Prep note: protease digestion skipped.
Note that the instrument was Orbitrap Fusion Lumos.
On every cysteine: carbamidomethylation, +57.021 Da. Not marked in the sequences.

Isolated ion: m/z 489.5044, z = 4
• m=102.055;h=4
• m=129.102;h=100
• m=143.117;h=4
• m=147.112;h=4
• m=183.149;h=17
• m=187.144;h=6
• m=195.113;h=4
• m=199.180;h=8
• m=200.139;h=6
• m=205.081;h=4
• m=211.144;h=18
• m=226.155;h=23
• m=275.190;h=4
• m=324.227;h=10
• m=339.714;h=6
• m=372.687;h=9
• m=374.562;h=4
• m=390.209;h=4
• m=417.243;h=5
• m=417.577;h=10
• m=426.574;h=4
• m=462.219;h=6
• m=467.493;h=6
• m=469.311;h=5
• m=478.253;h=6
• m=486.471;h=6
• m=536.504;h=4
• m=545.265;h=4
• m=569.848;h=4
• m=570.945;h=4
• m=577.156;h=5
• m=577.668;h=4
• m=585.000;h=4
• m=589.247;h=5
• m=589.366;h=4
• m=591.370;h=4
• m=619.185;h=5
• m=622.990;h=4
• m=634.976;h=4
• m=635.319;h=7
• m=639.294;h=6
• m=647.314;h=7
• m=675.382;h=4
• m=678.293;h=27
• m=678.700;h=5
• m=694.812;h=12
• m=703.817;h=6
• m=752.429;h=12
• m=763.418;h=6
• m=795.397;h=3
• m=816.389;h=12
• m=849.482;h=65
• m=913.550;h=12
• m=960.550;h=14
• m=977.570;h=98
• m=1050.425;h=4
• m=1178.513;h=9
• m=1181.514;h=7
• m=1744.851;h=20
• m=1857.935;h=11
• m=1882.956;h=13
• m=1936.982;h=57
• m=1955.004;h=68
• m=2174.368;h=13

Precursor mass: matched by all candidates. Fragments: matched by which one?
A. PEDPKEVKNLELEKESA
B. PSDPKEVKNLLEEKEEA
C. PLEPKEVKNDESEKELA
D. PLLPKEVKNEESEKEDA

Candidate D. Number of matched b and y ions: 2 for A, 1 for B, 3 for C and 15 for D.

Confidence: near certain, 99%
Assignments: Imm-E (102.055), a2 (183.149), y2 (205.081), b2 (211.144), b5^2 (275.190), b3 (324.227), b6^2 (339.714), b11^3 (426.574), y4 (462.219), y11^2 (639.294), y6 (678.293), y12-18^2 (694.812), y12^2 (703.817), y14^2 (816.389), y9 (1050.425), y10 (1178.513), y15 (1744.851), y16 (1857.935), prec (1955.004)